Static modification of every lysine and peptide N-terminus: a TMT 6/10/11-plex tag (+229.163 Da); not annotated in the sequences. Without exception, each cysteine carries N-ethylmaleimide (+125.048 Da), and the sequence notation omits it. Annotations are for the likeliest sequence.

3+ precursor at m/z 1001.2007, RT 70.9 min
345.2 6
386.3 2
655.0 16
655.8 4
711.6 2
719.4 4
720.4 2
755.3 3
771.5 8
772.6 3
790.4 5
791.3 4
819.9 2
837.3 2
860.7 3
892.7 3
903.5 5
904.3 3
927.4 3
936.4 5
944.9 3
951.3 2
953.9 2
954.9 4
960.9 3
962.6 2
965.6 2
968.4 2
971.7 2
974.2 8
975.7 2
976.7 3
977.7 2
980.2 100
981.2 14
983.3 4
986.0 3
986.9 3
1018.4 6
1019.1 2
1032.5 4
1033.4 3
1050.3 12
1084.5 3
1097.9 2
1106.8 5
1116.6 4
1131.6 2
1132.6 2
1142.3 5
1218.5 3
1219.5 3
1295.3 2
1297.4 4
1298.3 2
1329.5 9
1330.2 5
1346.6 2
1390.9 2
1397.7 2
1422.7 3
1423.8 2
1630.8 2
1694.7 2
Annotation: 345.2 y3; 719.4 y7; 790.4 y8; 903.5 y9; 1032.5 y10; 1131.6 y11; 1218.5 y12; 771.5 b3; 965.6 b5; 655.0 b7^2; 892.7 b11^2; 1050.3 b14^2; 1106.8 b15^2; 1142.3 b16^2; 1329.5 b20^2; 720.4 y7 M+1; 772.6 b3 M+1; 904.3 y9 M+1; 1033.4 y10 M+1; 1132.6 y11 M+1
Call: ALKPPCDLSM(ox)QSVEIAGTTDGIR
How sure: near certain, 99%
Modifications: oxidation on M10
Calculated monoisotopic mass: 3000.5666 Da
Mass error: +4.6 ppm
Matched intensity: 30%
Bonds covered: 10 of 22
Observed mass: 3000.580 Da
Residues the ladder does not order: A1-K3, C6-D7, L8-Q11, G17-D20, G21-R23

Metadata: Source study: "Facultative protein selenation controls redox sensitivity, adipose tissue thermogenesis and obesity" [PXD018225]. Material from Mus musculus was analysed. The digesting enzyme was trypsin. For these measurements the instrument was LTQ Orbitrap Velos and fragmentation was done by CID. Fragment masses are of low resolution, good to about 0.5 m/z.